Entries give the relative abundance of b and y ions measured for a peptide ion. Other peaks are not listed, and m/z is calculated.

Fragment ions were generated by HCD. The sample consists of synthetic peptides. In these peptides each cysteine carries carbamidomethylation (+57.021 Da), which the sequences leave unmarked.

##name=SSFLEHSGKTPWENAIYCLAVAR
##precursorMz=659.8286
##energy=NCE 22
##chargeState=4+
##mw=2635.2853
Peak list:
175.071, 5 <b2>; 175.119, 5 <y1>; 208.634, 4 <y4++>; 246.156, 13 <y2>;
265.176, 10 <y5++>; 345.192, 14 <y6++>; 345.224, 35 <y3>; 416.262, 100 <y4>;
426.723, 43 <y7++>; 435.224, 1 <b4>; 483.266, 8 <y8++>; 518.784, 2 <y9++>;
529.346, 62 <y5>; 534.251, 16 <b14+++>; 557.930, 48 <b15+++>; 564.266, 1 <b5>;
575.805, 1 <y10++>; 586.291, 5 <b11++>; 595.625, 11 <b16+++>; 649.979, 14 <b17+++>;
689.376, 58 <y6>; 703.323, 8 <b18+++>; 741.018, 4 <b19+++>; 743.852, 5 <b13++>;
764.697, 5 <b20+++>; 781.893, 2 <y13++>; 800.873, 16 <b14++>; 821.414, 6 <y21+++>;
836.392, 88 <b15++>; 852.440, 63 <y7>; 892.934, 71 <b16++>; 896.464, 4 <y15++>;
965.524, 8 <y8>; 974.465, 34 <b17++>; 1054.481, 22 <b18++>; 1111.023, 5 <b19++>;
1146.541, 3 <b20++>
$$$$

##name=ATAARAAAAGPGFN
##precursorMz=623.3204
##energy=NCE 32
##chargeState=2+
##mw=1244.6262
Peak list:
133.061, 27 <y1>; 173.092, 4 <b2>; 244.129, 1 <b3>; 280.129, 25 <y2>;
307.174, 1 <b7++>; 315.166, 1 <b4>; 337.151, 3 <y3>; 342.693, 2 <b8++>;
378.212, 1 <b9++>; 406.722, 8 <b10++>; 434.203, 50 <y4>; 455.249, 5 <b11++>;
471.267, 8 <b5>; 483.759, 9 <b12++>; 491.225, 30 <y5>; 542.305, 5 <b6>;
557.294, 2 <b13++>; 562.262, 7 <y6>; 613.342, 23 <b7>; 633.299, 4 <y7>;
684.379, 38 <b8>; 755.416, 59 <b9>; 812.437, 100 <b10>; 909.490, 1 <b11>;
931.474, 2 <y10>; 966.512, 70 <b12>; 1002.512, 2 <y11>; 1073.549, 4 <y12>;
1113.580, 11 <b13>
$$$$

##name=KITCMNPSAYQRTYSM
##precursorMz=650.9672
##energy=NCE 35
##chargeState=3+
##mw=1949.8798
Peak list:
150.058, 100 <y1>; 237.090, 93 <y2>; 242.186, 19 <b2>; 343.234, 14 <b3>;
374.678, 8 <b6++>; 400.154, 9 <y3>; 503.265, 35 <b4>; 602.277, 10 <y10++>;
634.305, 34 <b5>; 657.302, 28 <y5>; 748.348, 58 <b6>; 776.374, 29 <b13++>;
785.361, 49 <y6>; 948.424, 60 <y7>; 1003.470, 12 <b9>; 1019.461, 57 <y8>;
1106.494, 18 <y9>; 1203.546, 10 <y10>
$$$$

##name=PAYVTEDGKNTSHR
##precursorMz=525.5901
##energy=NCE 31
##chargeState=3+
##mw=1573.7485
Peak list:
169.097, 43 <b2>; 175.119, 11 <y1>; 307.654, 3 <y5++>; 312.178, 2 <y2>;
332.160, 18 <b3>; 371.701, 3 <y6++>; 399.210, 5 <y3>; 400.212, 33 <y7++>;
431.229, 6 <b4>; 457.726, 11 <y8++>; 500.258, 11 <y4>; 522.247, 8 <y9++>;
532.277, 3 <b5>; 538.256, 4 <b10++>; 572.771, 47 <y10++>; 614.300, 29 <y5>;
622.305, 47 <y11++>; 661.319, 2 <b6>; 700.826, 2 <b13++>; 703.837, 100 <y12++>;
739.355, 70 <y13++>; 776.346, 5 <b7>; 799.417, 8 <y7>; 914.444, 9 <y8>;
1043.486, 5 <y9>; 1144.534, 7 <y10>
$$$$

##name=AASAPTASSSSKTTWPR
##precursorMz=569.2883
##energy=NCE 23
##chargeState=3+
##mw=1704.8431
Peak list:
143.081, 13 <b2>; 175.119, 1 <y1>; 230.114, 6 <b3>; 272.172, 1 <y2>;
301.151, 5 <b4>; 458.251, 1 <y3>; 525.272, 1 <y9++>; 559.299, 1 <y4>;
568.788, 11 <y10++>; 604.307, 2 <y11++>; 654.831, 4 <y12++>; 660.346, 1 <y5>;
703.357, 100 <y13++>; 738.876, 12 <y14++>; 782.392, 63 <y15++>; 817.910, 4 <y16++>;
962.505, 1 <y8>; 1049.537, 1 <y9>; 1136.569, 1 <y10>
$$$$

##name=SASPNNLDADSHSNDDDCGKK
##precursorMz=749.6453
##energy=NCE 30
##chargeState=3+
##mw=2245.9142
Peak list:
147.113, 4 <y1>; 159.076, 51 <b2>; 246.108, 24 <b3>; 492.260, 23 <y4>;
588.241, 10 <y10++>; 631.757, 45 <y11++>; 722.314, 12 <y6>; 724.789, 26 <y13++>;
782.302, 57 <y14++>; 838.844, 36 <y15++>; 895.866, 35 <y16++>; 951.384, 9 <y8>;
952.887, 48 <y17++>; 1001.414, 100 <y18++>; 1038.416, 23 <y9>; 1044.930, 44 <y19++>
$$$$